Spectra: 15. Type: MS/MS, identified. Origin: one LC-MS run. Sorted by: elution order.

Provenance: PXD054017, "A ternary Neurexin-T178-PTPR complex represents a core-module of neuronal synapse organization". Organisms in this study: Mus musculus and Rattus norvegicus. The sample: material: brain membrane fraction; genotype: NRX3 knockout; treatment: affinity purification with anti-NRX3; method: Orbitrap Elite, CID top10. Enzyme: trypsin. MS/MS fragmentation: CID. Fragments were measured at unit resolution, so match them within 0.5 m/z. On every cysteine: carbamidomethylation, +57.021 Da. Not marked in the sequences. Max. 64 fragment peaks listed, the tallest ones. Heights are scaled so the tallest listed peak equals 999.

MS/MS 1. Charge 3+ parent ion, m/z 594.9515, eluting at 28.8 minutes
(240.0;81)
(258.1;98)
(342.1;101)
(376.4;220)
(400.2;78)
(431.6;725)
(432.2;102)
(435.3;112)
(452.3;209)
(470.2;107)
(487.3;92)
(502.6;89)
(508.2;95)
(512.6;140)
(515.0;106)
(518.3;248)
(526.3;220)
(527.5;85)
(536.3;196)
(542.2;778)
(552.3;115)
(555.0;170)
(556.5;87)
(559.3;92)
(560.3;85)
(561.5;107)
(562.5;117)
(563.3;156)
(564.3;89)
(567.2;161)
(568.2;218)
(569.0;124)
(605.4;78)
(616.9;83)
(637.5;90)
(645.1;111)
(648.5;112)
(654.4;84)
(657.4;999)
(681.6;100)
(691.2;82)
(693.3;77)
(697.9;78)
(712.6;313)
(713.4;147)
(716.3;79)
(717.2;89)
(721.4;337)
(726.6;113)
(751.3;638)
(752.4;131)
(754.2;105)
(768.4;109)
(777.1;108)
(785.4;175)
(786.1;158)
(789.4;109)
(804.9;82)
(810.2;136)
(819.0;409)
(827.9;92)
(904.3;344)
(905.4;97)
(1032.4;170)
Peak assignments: 258.1 [y2-H2O], 342.1 [b3], 376.4 [y6++], 470.2 [b4], 526.3 [y4], 605.4 [a5], 654.4 [y5], 657.4 [y10++], 697.9 [b11++], 712.6 [y11-H2O++], 721.4 [y11++], 751.3 [y6], 752.4 [y6 13C], 786.1 [y12++], 789.4 [b6], 819.0 [b13++], 904.3 [b7], 905.4 [b7 13C], 1032.4 [b8]
Sequence: (pyro)-QTEQYRDQPQHLEK
Match confidence: 99%
Molecular formula: C76H115N23O27 | Explained intensity: 42%

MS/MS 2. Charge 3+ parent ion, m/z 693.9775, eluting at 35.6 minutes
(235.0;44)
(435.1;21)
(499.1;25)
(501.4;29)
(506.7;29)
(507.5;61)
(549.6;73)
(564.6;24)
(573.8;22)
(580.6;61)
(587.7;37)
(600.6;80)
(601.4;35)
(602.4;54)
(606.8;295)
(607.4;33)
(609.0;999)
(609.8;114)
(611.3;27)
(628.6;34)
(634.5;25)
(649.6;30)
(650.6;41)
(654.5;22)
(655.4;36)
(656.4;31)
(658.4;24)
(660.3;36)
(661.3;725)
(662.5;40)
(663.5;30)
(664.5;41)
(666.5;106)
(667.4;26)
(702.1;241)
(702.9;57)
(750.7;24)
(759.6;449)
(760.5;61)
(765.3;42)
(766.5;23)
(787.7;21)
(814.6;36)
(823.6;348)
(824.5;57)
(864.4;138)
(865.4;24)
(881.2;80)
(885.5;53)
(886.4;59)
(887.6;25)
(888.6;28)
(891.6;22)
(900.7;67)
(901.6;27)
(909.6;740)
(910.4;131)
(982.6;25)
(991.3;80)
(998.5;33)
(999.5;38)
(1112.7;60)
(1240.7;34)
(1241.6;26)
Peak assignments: 435.1 [b4], 609.0 [y10++], 660.3 [b6-H2O], 661.3 [y17+++ or b6-NH3], 666.5 [y11++], 702.1 [y12++], 759.6 [y13++], 823.6 [y14++], 864.4 [b8], 865.4 [b8 13C], 909.6 [y16++], 991.3 [y17++]
Sequence: VYGDKDADGFYRGETCAR
Match confidence: 99%
Molecular formula: C88H130N26O31S | Explained intensity: 61%

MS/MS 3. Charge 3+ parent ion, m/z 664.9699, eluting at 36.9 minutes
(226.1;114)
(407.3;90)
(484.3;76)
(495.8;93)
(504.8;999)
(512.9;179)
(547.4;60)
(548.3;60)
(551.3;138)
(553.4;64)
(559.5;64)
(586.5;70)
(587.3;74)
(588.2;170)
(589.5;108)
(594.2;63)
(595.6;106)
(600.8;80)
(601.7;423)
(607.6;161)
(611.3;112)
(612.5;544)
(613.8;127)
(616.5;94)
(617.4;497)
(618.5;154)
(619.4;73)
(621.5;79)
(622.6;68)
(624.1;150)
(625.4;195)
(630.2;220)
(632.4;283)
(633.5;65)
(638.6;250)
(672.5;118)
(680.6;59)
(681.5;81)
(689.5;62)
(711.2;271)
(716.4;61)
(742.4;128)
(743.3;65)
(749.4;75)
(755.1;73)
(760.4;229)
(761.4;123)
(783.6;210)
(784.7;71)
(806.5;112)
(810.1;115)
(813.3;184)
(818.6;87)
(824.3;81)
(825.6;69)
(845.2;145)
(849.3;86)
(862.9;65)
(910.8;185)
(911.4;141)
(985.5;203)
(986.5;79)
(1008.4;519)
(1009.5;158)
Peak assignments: 484.3 [b10-H2O++], 495.8 [y9-H2O++], 504.8 [y9++], 551.3 [y5], 617.4 [y11++], 632.4 [b7], 633.5 [b7 13C], 672.5 [y12-H2O++], 681.5 [y12++], 711.2 [y6], 742.4 [b8-H2O], 755.1 [y13++], 760.4 [b8], 761.4 [b8 13C], 783.6 [y14++], 810.1 [y15-H2O++], 824.3 [y7], 910.8 [y17++], 911.4 [y8], 985.5 [b10], 986.5 [b10 13C], 1008.4 [y9], 1009.5 [y9 13C]
Sequence: TAPSAGM(ox)QPQPSLCSSAMR
Match confidence: 99%
Molecular formula: C79H133N25O29S3 | Explained intensity: 49%

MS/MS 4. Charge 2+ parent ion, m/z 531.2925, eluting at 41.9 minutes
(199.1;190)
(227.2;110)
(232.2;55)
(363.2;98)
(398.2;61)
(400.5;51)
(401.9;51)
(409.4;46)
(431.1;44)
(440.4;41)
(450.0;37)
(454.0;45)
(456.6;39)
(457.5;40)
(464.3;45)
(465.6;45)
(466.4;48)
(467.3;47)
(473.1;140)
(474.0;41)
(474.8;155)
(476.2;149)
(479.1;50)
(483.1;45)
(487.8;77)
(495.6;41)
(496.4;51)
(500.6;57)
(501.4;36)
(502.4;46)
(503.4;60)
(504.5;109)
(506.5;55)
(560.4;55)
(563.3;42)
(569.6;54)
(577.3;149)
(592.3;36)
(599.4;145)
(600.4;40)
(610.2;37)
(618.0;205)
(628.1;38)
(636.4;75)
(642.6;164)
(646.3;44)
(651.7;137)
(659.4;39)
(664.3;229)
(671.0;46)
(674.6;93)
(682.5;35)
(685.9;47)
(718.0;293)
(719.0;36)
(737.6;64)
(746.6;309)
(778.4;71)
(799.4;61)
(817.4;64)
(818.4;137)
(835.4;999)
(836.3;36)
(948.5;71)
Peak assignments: 199.1 [a2], 227.2 [b2], 232.2 [y2], 363.2 [y3], 398.2 [b4], 474.8 [y9++], 476.2 [y4], 577.3 [y5], 646.3 [y6-H2O], 664.3 [y6], 778.4 [y7], 817.4 [y8-H2O], 818.4 [y8-NH3], 835.4 [y8], 836.3 [y8 13C], 948.5 [y9]
Sequence: ILGNSTLMGR
Match confidence: 99%
Molecular formula: C44H80N14O14S | Explained intensity: 43% | Protein: RIMS-binding protein 2 (Rimbp2, Q80U40) | Organism: Mus musculus

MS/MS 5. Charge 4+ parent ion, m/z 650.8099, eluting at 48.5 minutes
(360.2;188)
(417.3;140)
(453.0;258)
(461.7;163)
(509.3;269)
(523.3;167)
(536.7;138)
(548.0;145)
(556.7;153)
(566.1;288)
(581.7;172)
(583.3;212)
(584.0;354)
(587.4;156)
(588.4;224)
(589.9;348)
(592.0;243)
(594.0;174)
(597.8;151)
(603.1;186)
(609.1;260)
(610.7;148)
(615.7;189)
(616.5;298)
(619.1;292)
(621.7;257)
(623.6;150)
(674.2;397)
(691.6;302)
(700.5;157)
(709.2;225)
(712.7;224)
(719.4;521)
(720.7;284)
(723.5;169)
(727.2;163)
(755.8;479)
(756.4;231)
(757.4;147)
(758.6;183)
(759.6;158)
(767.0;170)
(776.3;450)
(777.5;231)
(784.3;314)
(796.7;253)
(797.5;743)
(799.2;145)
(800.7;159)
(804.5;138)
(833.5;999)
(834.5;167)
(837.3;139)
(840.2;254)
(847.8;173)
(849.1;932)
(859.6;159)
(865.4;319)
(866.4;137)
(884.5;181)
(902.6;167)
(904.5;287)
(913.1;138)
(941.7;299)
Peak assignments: 509.3 [y5], 674.2 [y15++], 719.4 [y7], 755.8 [b15++], 776.3 [y8], 777.5 [y8 13C], 784.3 [b16++], 833.5 [y9], 834.5 [y9 13C], 849.1 [b17++], 859.6 [y20++], 865.4 [b7-H2O], 884.5 [b18++], 904.5 [y10], 913.1 [b19++], 941.7 [b20++]
Sequence: ELENHFLGGGEAGAQGEAGGPLSSTSK
Match confidence: 90%
Molecular formula: C109H170N32O42 | Explained intensity: 38%

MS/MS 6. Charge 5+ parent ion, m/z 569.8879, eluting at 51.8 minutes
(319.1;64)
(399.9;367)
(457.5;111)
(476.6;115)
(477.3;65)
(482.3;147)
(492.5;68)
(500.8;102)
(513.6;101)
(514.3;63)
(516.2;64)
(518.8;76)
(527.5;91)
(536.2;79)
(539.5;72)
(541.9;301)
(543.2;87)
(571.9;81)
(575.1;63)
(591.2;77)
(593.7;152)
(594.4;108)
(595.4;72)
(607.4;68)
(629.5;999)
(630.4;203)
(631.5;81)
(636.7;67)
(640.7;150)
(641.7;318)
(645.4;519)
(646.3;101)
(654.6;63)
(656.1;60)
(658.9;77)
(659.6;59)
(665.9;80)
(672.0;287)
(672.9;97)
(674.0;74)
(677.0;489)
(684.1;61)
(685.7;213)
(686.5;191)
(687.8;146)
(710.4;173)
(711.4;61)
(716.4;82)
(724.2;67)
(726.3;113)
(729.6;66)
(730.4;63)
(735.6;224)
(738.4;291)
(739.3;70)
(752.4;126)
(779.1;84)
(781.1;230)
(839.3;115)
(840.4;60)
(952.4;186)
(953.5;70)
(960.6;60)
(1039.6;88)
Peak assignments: 399.9 [y6++], 457.5 [y7++], 514.3 [y4], 571.9 [b12-H2O++], 629.5 [y10++], 645.4 [b13++], 716.4 [y18+++], 726.3 [b20+++], 738.4 [b14++], 779.1 [y12++]
Sequence: (ac)-VAAHAAHSQSSAEWIACLDKRPLER
Match confidence: 90%
Molecular formula: C122H193N39O38S | Explained intensity: 30% | Protein: Rap guanine nucleotide exchange factor 4 (Rapgef4, Q9EQZ6) | Organism: Mus musculus

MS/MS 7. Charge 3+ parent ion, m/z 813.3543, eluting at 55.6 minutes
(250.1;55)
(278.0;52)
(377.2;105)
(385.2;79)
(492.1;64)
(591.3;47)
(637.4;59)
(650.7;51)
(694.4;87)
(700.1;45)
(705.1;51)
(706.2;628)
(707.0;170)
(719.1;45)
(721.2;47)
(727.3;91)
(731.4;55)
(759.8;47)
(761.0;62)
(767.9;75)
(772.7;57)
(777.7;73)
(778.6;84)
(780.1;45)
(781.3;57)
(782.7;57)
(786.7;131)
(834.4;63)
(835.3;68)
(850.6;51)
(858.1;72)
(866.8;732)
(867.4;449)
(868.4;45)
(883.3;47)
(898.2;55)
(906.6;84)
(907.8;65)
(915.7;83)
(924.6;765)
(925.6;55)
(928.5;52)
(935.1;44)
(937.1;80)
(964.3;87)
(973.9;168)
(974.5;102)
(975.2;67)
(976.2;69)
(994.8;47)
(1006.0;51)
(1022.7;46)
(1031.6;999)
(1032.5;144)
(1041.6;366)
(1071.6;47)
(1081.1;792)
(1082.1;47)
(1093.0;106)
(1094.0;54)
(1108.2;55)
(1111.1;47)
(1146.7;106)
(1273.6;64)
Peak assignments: 250.1 [a2], 278.0 [b2], 377.2 [b3], 492.1 [b4], 591.3 [b5], 637.4 [y10++], 694.4 [y11++], 706.2 [b6], 767.9 [y12++], 834.4 [y6], 866.8 [y14++], 924.6 [y15++], 973.9 [y16++], 1031.6 [y17++], 1081.1 [y18++], 1273.6 [y10]
Sequence: NYVDVDPTFNPNIDEDYDHR
Match confidence: 99%
Molecular formula: C106H148N28O39 | Explained intensity: 55%

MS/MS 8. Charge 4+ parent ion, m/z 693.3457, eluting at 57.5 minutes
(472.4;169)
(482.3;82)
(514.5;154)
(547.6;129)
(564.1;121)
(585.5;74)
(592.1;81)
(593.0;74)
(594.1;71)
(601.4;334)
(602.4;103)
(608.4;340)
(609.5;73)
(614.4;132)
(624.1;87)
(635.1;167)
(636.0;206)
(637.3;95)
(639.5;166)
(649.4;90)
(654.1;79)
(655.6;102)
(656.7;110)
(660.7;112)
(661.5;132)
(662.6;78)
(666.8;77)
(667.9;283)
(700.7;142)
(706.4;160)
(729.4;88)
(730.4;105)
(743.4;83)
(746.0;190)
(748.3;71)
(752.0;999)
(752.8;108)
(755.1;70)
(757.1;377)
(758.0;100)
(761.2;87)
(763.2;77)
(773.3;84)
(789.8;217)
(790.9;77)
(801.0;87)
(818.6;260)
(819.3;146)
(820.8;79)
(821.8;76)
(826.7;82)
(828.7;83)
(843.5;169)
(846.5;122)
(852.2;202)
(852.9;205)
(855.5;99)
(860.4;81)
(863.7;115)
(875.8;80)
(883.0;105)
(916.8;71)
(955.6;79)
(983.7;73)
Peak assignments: 472.4 [y4], 601.4 [y5], 602.4 [y5 13C], 729.4 [y6], 752.0 [y19+++], 757.1 [y13++], 843.5 [y7]
Sequence: ESTSIHDMNDKLENELANKEAILR
Match confidence: 99%
Molecular formula: C115H192N34O43S | Explained intensity: 25%

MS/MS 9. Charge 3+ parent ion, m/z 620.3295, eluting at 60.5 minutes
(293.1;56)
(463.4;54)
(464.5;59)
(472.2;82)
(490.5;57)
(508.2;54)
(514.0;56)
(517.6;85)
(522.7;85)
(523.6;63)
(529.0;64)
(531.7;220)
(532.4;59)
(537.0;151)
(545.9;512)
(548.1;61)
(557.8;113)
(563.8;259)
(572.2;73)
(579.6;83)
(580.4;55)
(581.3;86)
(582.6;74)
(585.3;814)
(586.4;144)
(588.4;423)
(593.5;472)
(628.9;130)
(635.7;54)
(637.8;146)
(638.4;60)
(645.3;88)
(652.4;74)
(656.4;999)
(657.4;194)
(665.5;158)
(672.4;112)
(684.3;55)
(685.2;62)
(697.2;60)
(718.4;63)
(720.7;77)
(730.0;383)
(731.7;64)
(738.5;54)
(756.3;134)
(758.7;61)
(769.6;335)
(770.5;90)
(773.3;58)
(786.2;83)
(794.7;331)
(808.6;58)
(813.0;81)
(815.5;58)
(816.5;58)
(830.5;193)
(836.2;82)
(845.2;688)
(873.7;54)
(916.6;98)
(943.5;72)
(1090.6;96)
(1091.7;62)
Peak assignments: 472.2 [b8++], 522.7 [y9++], 537.0 [b9-H2O++], 545.9 [b9++], 563.8 [y14+++], 585.3 [y5], 586.4 [y5 13C], 593.5 [b10-H2O++], 628.9 [b11-H2O++], 637.8 [b11++], 656.4 [y6], 657.4 [y6 13C], 665.5 [y11++], 730.0 [y12++], 769.6 [y7], 770.5 [y7 13C], 794.7 [y13++], 815.5 [b7], 836.2 [y14-H2O++], 845.2 [y14++], 916.6 [y8], 943.5 [b8], 1090.6 [b9], 1091.7 [b9 13C]
Sequence: GITEEERQFLAPPMLK
Match confidence: 99%
Molecular formula: C83H135N21O25S | Explained intensity: 65%

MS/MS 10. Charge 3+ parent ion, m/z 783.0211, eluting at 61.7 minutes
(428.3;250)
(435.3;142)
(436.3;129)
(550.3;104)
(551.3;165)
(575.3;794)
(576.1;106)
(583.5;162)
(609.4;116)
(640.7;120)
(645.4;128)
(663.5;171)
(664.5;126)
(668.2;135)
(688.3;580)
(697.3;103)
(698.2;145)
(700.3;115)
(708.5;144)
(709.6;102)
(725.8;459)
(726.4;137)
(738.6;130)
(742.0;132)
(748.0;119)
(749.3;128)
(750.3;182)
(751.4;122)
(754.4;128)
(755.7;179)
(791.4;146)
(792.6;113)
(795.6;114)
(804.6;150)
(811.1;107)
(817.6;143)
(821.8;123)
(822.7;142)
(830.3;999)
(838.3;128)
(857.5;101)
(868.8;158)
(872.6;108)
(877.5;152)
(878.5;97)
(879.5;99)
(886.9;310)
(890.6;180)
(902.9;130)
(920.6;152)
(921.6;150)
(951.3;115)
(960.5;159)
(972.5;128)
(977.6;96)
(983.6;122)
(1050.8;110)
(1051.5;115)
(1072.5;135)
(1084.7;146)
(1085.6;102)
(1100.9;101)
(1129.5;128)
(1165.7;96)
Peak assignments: 428.3 [y4], 575.3 [y5], 576.1 [y5 13C], 688.3 [y6 or b13++], 830.3 [b16++], 886.9 [b17++], 960.5 [b18++], 972.5 [y9], 1072.5 [b10]
Sequence: ESTDGSMNSYSSEGNLIFPGVR
Match confidence: 90%
Molecular formula: C98H151N27O38S | Explained intensity: 32%

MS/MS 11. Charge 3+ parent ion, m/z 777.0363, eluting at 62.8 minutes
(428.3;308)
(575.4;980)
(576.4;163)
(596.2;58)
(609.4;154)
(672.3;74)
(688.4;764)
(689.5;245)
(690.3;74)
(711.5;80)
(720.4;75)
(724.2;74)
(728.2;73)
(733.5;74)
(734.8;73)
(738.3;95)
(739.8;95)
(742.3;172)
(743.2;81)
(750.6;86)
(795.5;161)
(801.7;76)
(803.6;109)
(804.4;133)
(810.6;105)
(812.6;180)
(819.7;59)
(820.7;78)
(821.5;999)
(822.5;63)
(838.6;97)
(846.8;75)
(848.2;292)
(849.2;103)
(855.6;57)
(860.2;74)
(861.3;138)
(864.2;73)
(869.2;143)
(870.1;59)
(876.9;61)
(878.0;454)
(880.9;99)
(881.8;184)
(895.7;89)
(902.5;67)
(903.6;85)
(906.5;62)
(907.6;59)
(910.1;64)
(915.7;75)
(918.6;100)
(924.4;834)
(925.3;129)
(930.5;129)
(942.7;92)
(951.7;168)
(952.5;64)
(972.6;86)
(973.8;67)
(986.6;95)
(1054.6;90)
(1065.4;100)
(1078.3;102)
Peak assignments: 428.3 [y4], 575.4 [y5], 576.4 [y5 13C], 672.3 [b7-H2O], 688.4 [y6], 689.5 [y6 13C], 801.7 [y7], 804.4 [b8], 820.7 [y15++], 821.5 [b16++], 878.0 [b17++], 915.7 [y8], 942.7 [b18-H2O++], 951.7 [b18++], 972.6 [y9], 973.8 [y9 13C], 1054.6 [b10], 1078.3 [b21++]
Sequence: ESTDGSINSYSSEGNLIFPGVR
Match confidence: 90%
Molecular formula: C99H153N27O38 | Explained intensity: 48%

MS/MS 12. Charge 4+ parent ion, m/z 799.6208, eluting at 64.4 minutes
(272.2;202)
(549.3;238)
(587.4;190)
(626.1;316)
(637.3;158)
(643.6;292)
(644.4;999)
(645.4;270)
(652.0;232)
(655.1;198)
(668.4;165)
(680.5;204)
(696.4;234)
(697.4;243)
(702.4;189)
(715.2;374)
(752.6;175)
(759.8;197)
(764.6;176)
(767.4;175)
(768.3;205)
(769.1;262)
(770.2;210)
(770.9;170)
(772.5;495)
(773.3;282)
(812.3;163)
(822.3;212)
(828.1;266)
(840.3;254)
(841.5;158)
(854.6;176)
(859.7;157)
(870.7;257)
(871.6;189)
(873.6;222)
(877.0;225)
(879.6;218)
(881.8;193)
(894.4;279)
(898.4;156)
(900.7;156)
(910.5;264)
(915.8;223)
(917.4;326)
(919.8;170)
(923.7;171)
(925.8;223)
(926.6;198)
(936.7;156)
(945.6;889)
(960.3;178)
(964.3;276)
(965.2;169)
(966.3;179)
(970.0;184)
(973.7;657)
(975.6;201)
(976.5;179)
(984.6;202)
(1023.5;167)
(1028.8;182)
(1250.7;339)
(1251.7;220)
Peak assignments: 272.2 [y2], 549.3 [b5], 587.4 [y5], 626.1 [b12++], 644.4 [y6], 645.4 [y6 13C], 668.4 [a6], 696.4 [b6], 697.4 [y7-H2O], 759.8 [y16++], 772.5 [y8], 773.3 [y8 13C], 873.6 [y9], 881.8 [y18++], 973.7 [y20++], 1250.7 [b12 or y26++]
Sequence: SGAWFFGSGPQQPSQDGTLSDTATGAGSEVPR
Match confidence: 90%
Molecular formula: C137H203N39O50 | Explained intensity: 33%

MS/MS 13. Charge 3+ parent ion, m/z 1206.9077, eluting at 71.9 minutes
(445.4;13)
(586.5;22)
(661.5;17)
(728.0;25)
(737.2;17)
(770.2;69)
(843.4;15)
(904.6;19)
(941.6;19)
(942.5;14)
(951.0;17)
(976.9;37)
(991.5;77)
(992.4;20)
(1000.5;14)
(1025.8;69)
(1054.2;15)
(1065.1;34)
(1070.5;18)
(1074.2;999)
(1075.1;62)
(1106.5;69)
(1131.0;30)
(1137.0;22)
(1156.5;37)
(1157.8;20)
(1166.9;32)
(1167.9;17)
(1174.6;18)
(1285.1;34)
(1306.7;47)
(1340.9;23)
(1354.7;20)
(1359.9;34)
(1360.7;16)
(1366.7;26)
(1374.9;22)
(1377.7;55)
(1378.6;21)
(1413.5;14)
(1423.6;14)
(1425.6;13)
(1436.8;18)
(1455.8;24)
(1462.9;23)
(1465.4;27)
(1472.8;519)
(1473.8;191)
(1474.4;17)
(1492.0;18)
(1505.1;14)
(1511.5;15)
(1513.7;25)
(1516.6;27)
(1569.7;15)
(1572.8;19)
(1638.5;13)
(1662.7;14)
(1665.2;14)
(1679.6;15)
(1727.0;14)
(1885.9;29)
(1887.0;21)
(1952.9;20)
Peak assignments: 941.6 [b9], 942.5 [b9 13C], 976.9 [y18++], 991.5 [y9], 992.4 [y9 13C], 1025.8 [y19++], 1065.1 [y20-H2O++], 1074.2 [y20++], 1106.5 [y10], 1306.7 [y12], 1377.7 [y13], 1378.6 [y13 13C], 1455.8 [b14-NH3], 1472.8 [b14], 1473.8 [b14 13C], 1952.9 [y18]
Sequence: KPAGISNCLPSSFLPPPESFDAVTDSGIEEVDSR
Match confidence: 90%
Molecular formula: C157H244N40O56S | Explained intensity: 68%

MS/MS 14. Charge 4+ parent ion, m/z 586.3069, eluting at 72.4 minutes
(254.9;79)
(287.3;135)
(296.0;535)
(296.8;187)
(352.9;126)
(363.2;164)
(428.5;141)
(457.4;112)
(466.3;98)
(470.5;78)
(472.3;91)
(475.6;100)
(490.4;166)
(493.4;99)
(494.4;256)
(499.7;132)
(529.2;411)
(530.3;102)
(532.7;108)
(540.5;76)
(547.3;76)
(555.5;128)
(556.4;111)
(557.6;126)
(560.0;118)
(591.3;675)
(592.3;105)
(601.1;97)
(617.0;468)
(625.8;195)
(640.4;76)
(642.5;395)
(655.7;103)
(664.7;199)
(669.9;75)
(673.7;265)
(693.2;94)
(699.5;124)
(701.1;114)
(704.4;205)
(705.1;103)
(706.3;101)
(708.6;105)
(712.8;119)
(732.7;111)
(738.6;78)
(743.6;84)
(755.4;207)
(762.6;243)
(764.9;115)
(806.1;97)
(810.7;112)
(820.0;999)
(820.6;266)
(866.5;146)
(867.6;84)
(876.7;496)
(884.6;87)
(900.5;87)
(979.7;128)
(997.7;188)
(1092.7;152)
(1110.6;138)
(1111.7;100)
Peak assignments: 352.9 [y6++], 363.2 [y3], 494.4 [y4], 591.3 [y5], 592.3 [y5 13C], 617.0 [y11++], 673.7 [y12++], 704.4 [y6], 712.8 [b13++], 738.6 [y20+++], 762.6 [b14++], 820.0 [b15++], 866.5 [b8-H2O], 867.6 [b8-H2O 13C], 876.7 [b16++], 884.6 [b8], 900.5 [y8-H2O], 997.7 [b9], 1110.6 [b10], 1111.7 [b10 13C]
Sequence: EVEGLKDLLLGPCVDLPMTSR
Match confidence: 99%
Molecular formula: C101H172N26O33S2 | Explained intensity: 45% | Protein: Rho guanine nucleotide exchange factor 2 (Arhgef2, Q60875) | Organism: Mus musculus

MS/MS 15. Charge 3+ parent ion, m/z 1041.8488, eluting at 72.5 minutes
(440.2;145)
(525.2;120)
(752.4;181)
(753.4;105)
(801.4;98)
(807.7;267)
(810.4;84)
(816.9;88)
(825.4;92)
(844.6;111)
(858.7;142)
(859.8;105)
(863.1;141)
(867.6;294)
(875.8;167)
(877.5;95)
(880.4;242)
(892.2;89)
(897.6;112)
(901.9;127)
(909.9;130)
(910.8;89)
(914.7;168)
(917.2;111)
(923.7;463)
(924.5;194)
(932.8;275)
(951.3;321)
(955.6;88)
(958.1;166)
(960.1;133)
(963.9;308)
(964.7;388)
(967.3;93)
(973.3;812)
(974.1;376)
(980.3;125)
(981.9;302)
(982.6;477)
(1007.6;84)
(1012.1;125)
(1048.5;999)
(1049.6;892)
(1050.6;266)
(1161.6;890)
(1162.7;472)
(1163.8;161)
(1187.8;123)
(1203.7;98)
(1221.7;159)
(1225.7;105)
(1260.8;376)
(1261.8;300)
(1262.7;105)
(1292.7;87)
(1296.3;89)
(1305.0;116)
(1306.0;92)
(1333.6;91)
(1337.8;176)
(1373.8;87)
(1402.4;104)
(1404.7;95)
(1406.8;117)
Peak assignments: 752.4 [y6], 753.4 [y6 13C], 825.4 [b16++], 880.4 [y7], 923.7 [y16++], 951.3 [y8], 981.9 [b19++], 1048.5 [y9], 1161.6 [y10], 1162.7 [y10 13C], 1221.7 [b12], 1260.8 [y11], 1261.8 [y11 13C], 1373.8 [y12]
Sequence: GTGMIGYFGHSLGQDQTIVLPAQGMIEFR
Match confidence: 90%
Molecular formula: C139H215N37O41S2 | Explained intensity: 36% | Protein: Purine-rich element-binding protein gamma (Purg, Q8R4E6) | Organism: Mus musculus